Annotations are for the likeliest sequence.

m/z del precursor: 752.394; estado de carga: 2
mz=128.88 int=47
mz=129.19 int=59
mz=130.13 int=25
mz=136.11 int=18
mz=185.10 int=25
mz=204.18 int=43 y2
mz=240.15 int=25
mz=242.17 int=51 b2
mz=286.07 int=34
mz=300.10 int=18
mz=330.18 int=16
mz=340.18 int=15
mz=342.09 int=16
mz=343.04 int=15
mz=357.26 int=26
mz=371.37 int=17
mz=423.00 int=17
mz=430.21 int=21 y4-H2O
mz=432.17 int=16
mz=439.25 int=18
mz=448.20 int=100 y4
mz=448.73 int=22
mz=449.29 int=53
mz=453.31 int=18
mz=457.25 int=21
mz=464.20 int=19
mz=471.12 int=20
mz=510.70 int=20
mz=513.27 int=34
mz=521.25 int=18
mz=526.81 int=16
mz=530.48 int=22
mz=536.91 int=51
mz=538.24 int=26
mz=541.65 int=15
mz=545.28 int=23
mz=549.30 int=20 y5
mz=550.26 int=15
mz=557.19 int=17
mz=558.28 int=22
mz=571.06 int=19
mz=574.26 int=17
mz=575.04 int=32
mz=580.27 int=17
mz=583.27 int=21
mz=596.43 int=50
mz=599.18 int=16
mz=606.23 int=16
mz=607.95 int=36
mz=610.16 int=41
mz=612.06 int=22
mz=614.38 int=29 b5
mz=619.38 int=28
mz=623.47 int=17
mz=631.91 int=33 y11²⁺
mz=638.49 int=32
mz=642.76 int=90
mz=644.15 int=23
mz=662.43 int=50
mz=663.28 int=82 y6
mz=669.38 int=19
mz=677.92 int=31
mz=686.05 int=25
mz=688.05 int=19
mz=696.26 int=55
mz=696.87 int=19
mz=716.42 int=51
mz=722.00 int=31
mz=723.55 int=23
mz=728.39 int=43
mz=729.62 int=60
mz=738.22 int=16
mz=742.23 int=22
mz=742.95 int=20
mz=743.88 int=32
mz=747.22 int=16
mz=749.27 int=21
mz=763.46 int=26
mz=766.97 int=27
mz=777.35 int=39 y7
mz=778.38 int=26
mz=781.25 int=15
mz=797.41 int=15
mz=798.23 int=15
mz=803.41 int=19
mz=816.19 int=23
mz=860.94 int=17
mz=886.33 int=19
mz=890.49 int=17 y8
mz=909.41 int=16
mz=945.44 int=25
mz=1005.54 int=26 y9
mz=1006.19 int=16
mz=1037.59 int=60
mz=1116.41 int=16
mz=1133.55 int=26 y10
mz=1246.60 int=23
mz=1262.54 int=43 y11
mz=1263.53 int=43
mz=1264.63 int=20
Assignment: IKEQDINNTPFGK
Probability: 99%
Modifications: none; Molecular formula: C66H106N18O22; Share of listed intensity explained: 19%; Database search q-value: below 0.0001

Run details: This sample is of Trichodesmium erythraeum IMS101 origin. Experimental condition: strain: IMS101. The digest was prepared with trypsin. The mass spectrometer was Orbitrap Fusion. Fragment masses are of low resolution, good to about 0.5 m/z.